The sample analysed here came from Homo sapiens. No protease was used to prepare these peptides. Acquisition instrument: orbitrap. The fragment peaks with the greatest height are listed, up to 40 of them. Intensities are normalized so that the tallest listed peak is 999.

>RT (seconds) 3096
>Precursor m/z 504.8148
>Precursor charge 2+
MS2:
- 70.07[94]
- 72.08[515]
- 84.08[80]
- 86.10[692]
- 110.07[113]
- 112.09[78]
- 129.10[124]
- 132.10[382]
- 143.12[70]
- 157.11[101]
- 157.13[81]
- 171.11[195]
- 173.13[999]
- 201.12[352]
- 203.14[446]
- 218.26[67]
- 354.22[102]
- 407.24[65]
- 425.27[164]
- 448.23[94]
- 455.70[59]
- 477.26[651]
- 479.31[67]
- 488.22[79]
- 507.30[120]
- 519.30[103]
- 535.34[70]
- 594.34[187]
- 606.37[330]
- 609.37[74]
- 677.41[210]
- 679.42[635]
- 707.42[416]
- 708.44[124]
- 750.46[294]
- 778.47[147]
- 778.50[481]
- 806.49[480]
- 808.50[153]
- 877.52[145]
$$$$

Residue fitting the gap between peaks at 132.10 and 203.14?
Spacing 71.04 -> alanine (A), residue mass 71.04.

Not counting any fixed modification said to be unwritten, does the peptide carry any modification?
No modifications to list.

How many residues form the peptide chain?
10 amino acid residues.

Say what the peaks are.
m/z 132.10: y1
m/z 203.14: y2
m/z 609.37: y6
m/z 808.50: y8
m/z 201.12: b2
m/z 594.34: b6
m/z 707.42: b7
m/z 354.22: b7^2
m/z 806.49: b8
m/z 519.30: b5-H2O
m/z 173.13: a2
m/z 679.42: a7
m/z 778.50: a8
m/z 143.12: int GI-CO
m/z 171.11: int GI
m/z 407.24: int HGIV
m/z 72.08: imm(V)
m/z 84.08: imm(K-NH3)
m/z 86.10: imm(L/I)
m/z 110.07: imm(H)

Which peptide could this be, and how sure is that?
SLAKHGIVAL, confident, 99%

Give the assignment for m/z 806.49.
The ion b8 gives the peak at m/z 806.49; it corresponds to the first 8 residues (SLAKHGIV), charge 1+.

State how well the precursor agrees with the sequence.
Referenced to the computed m/z of 504.8137, the error is +2.3 ppm.

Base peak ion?
The signal at m/z 173.13 is annotated a2: the first 2 residues (SL), charge 1+, minus CO.